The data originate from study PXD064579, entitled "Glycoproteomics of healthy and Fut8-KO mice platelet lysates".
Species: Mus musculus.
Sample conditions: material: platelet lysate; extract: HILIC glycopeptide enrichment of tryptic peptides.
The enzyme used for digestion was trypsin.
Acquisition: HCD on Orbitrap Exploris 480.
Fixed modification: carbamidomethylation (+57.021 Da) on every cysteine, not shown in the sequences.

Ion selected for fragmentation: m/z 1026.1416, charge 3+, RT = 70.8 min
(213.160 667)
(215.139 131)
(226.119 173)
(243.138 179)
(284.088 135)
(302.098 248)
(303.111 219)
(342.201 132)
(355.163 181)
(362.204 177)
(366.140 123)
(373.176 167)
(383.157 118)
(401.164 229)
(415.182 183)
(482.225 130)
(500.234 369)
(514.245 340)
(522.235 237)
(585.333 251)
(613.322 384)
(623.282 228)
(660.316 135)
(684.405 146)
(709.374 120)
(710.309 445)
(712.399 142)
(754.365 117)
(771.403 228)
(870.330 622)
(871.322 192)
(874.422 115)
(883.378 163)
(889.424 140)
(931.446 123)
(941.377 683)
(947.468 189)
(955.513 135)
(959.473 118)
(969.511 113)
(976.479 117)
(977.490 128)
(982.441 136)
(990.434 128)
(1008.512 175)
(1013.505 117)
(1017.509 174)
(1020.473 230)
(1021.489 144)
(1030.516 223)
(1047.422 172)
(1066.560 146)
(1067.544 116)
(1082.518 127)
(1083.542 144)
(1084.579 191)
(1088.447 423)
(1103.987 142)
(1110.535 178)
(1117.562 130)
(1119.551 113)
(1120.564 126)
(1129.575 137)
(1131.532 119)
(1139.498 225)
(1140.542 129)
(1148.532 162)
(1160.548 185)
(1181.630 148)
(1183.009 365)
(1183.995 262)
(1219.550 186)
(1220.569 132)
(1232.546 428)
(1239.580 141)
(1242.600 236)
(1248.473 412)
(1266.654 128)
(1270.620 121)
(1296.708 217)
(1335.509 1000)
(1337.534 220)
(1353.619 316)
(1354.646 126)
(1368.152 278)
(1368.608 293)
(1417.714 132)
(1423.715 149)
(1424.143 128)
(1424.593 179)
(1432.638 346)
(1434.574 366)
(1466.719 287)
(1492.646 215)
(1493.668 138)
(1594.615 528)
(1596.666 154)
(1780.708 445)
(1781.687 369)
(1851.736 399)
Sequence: VIEGDVVSALNKAWCVSCFACSTCNTK (0.99)
Calculated monoisotopic mass: 3075.3922 Da; Mass error: +3.5 ppm; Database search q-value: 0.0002; From protein: LIM and senescent cell antigen-like-containing domain protein 1 (Lims1, Q99JW4); Position in protein: 258-284; Species: Mus musculus; Neutral mass: 3075.403 Da; Order not shown by the fragments: V1-I2, G4-D5, N25-K27
Marked peaks: y11 1335.509 | y8 941.377 | b2 213.160 | y7 870.330 | y13 1594.615 | y6 710.309 | y14 1780.708 | y21++ 1232.546 | y9 1088.447 | y10 1248.473 | y15 1851.736 | b6 613.322 | y12 1434.574 | y20++ 1183.009 | y25++ 1432.638 | b5 514.245 | internal EGD 302.098 | y4 522.235 | parent-NH3+++ 1020.473 | internal EGDV 401.164 | y5 623.282 | y19++ 1139.498 | b13 1296.708 | internal IEGD 415.182 | y3 362.204 | y17++ 1047.422 | y18++ 1103.987 | b7 712.399 | internal EGD-H2O 284.088 | b3 342.201 | y16++ 990.434